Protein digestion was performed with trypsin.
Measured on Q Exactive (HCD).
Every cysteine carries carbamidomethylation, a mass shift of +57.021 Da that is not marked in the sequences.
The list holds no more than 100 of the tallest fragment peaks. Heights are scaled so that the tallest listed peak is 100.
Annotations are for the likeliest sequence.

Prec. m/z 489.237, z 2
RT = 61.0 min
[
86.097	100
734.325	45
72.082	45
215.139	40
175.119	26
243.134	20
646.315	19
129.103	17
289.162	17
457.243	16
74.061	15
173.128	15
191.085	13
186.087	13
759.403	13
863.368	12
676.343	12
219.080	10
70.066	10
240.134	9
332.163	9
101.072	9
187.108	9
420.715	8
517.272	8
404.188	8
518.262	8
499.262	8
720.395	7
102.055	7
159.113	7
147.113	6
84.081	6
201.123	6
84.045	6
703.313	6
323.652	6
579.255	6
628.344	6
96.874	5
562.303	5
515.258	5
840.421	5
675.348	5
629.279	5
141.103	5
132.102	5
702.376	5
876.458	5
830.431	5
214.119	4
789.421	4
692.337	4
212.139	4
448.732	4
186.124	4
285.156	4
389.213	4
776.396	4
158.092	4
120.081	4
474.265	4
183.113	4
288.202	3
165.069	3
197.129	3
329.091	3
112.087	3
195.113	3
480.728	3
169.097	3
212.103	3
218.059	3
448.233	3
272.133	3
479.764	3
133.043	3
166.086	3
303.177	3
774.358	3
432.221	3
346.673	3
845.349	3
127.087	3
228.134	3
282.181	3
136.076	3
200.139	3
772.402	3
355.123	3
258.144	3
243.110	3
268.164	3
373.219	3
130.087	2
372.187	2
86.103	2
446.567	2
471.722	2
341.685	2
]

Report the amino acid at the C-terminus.
R, arginine.

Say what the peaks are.
175.119 -> y(1) +R; 389.213 -> y(3) +VD; 518.262 -> y(4) +E; 646.315 -> y(5) +Q; 759.403 -> y(6) +L; 830.431 -> y(7) +A; 219.080 -> b(2) +M(+15.99)A; 332.163 -> b(3) +L; 158.092 -> y(1)-NH3; 272.133 -> y(2)-H2O; 372.187 -> y(3)-NH3; 629.279 -> y(5)-NH3; 268.164 -> b(3)-CH4SO; 191.085 -> a(2); 457.243 -> parent-CH4SO^2+; 480.728 -> parent-NH3^2+; 72.082 -> V immonium; 84.045 -> E-H2O immonium; 86.097 -> L/I immonium; 101.072 -> Q immonium; 102.055 -> E immonium; 112.087 -> R-NH3 immonium

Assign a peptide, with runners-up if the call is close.
M(+15.99)ALQEVDR
Chance of being right: 0.90
Likely interfering peptide: RLNDM(+15.99)GALM(+15.99)EQR, 3+, precursor 489.24. Ions: 303.177 -> y(2); 432.221 -> y(3); 499.262 -> b(4); 579.255 -> y(4); 692.337 -> y(5); 774.358 -> b(7)